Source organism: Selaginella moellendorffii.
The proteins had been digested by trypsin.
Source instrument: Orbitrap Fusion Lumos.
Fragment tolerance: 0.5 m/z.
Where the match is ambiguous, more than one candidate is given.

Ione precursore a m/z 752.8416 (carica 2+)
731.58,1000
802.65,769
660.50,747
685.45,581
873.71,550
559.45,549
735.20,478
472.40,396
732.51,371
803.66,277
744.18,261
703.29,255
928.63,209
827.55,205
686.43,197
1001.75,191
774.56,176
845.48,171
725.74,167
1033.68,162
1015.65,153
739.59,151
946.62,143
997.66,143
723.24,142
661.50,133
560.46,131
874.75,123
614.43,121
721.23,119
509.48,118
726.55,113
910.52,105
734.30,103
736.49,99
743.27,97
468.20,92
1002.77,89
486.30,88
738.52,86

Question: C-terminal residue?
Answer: K (lysine).

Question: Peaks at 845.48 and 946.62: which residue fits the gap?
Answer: Difference 101.14, in line with threonine (T) (residue mass 101.05).

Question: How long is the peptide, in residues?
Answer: It contains 15 residues.

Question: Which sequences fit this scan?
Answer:
1) EGDSDQAAATSPVEK (almost certain)

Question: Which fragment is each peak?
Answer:
472.40 → y(4)
559.45 → y(5)
660.50 → y(6)
731.58 → y(7)
802.65 → y(8)
873.71 → y(9)
1001.75 → y(10)
774.56 → b(8)
845.48 → b(9)
946.62 → b(10)
1033.68 → b(11)
486.30 → b(5)-H2O
614.43 → b(6)-H2O
685.45 → b(7)-H2O
827.55 → b(9)-H2O
928.63 → b(10)-H2O
1015.65 → b(11)-H2O
744.18 → precursor-H2O++
560.46 → y(5) isotope
661.50 → y(6) isotope
732.51 → y(7) isotope
803.66 → y(8) isotope
874.75 → y(9) isotope
1002.77 → y(10) isotope

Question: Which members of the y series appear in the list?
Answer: y4, y5, y6, y7, y8, y9 and y10.

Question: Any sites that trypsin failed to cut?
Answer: None were missed.

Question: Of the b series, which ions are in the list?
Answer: b8, b9, b10 and b11.